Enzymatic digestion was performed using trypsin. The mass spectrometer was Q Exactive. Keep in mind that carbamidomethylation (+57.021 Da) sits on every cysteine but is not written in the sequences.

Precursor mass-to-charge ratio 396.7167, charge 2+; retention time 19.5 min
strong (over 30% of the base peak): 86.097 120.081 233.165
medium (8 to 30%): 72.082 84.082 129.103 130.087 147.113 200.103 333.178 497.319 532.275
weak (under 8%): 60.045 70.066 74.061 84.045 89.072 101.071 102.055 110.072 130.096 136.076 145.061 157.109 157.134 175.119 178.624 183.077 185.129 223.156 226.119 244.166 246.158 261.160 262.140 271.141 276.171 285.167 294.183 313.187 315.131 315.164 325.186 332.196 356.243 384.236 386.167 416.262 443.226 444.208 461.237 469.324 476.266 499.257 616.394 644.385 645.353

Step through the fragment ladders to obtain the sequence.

From precursor m/z 396.7167 and charge 2+, the neutral mass comes to 791.419 Da.

y series, C-terminal end first, starting from the mass of water plus a proton (19.018):
y1 147.113: +128.095 = K
y2 262.140: +115.027 = D
y3 333.178: +71.038 = A
y4 461.237: +128.059 = Q
y5 532.275: +71.038 = A
y6 645.353: +113.078 = L/I
From the last y ion to the whole peptide (MH+): 147.07 = F

Reading the b ions from the N-terminus, with a proton (1.007) as the start:
b2 261.160: +260.153 = a gap that fits F + L/I (order open)
b3 332.196: +71.036 = A

The peptide matched here is FLAQADK; its mass is calculated as 791.418 Da. The masses do not tell L from I, so that choice is not read from the ladders.

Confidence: confident
Peak labels: 120.081 = imm F; 86.097 = imm L/I; 233.165 = a2; 532.275 = y5; 129.103 = y1-H2O; 147.113 = y1; 333.178 = y3; 84.082 = imm K-NH3; 130.087 = y1-NH3; 200.103 = internal-AQ; 262.140 = y2; 261.160 = b2; 645.353 = y6; 444.208 = y4-NH3; 101.071 = imm Q; 271.141 = internal-AQA; 386.167 = internal-AQAD; 443.226 = b4-NH3; 461.237 = y4; 313.187 = internal-LAQ; 84.045 = imm Q-NH3; 157.134 = internal-LA-CO; 315.131 = internal-QAD; 185.129 = internal-LA; 332.196 = b3; 315.164 = y3-H2O